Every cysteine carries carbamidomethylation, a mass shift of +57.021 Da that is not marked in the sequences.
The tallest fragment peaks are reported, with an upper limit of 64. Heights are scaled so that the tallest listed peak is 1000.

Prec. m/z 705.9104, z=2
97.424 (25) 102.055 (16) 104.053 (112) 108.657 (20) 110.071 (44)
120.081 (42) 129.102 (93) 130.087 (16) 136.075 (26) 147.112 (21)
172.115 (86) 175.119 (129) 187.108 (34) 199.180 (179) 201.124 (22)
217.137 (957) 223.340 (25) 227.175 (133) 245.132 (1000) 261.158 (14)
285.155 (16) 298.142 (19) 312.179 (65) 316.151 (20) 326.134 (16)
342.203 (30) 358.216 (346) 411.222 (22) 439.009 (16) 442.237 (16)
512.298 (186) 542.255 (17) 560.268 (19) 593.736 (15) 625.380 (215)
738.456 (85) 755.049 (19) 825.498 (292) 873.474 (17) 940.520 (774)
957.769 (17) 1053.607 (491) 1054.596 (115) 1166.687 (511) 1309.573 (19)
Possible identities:
1. MIIIDSIISLHR	99%
Molecular formula: C63H111N17O17S; Monoisotopic mass: 1409.8065 Da; Error: -0.1 ppm; Share of listed intensity explained: 88%; Organism: Nitrososphaera viennensis; Measured neutral mass: 1409.806 Da; Order not shown by the fragments: M1-I2, S9-L10
Peak identities: 104.053 (imm. M) | 110.071 (imm. H) | 175.119 (y1) | 199.180 (II-CO internal) | 201.124 (SI internal) | 217.137 (a2) | 227.175 (II internal) | 245.132 (b2) | 298.142 (IDS-H2O internal) | 312.179 (y2) | 316.151 (IDS internal) | 342.203 (IID internal) | 358.216 (b3) | 512.298 (y4) | 625.380 (y5) | 738.456 (y6) | 825.498 (y7) | 940.520 (y8) | 1053.607 (y9) | 1166.687 (y10)

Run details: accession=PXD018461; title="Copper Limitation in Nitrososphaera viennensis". Sample organism: Nitrososphaera viennensis EN76. Proteolysis was carried out with trypsin. Instrument of acquisition: Q Exactive Plus. Processing: isotope clusters collapsed and converted to charge 1; other peaks left as measured.